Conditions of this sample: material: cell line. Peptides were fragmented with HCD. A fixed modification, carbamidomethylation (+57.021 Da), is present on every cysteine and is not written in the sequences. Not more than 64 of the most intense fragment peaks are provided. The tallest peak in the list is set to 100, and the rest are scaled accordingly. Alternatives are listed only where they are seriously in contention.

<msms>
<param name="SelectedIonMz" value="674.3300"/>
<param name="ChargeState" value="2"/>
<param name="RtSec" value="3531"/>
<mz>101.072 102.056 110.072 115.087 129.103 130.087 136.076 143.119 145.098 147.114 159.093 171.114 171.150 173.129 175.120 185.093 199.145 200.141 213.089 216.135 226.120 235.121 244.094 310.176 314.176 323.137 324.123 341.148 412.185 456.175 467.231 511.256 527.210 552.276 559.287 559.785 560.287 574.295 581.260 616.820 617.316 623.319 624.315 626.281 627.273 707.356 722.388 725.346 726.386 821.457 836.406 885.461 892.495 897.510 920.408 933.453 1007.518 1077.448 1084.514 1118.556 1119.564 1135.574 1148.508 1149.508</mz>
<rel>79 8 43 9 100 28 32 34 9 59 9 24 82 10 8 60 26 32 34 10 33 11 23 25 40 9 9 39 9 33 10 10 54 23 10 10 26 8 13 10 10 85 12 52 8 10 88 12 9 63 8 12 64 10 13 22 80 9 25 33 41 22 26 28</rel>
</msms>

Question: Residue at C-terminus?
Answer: Lysine (K).

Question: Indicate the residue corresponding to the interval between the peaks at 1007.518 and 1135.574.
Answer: Here the gap is 128.056, a match for glutamine (Q) with its residue mass of 128.059.

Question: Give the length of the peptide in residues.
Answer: The peptide has 12 residues.

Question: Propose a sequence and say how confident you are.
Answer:
* DPQDAVVANQYK | 0.90

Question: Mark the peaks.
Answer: 129.103: y_1-H2O, 722.388: y_6, 623.319: y_5, 171.150: internal VV-CO, 1007.518: y_9, 101.072: imm. Q, 892.495: y_8, 821.457: y_7, 185.093: a_2, 147.114: y_1, 527.210: b_5, 626.281: b_6, 1119.564: y_10-NH3 isotope, 341.148: b_3, 213.089: b_2, 143.119: internal AV-CO, 1118.556: y_10-NH3, 456.175: b_4, 226.120: internal PQ, 136.076: imm. Y, 130.087: y_1-NH3, 199.145: internal VV, 310.176: y_2, 171.114: internal AV, 552.276: y_4, 244.094: internal QD, 1135.574: y_10, 725.346: b_7, 616.820: y_11++, 559.785: y_10-NH3++, 511.256: internal PQDAV, 559.287: y_10-H2O++, 324.123: b_3-NH3, 323.137: b_3-H2O, 412.185: internal PQDA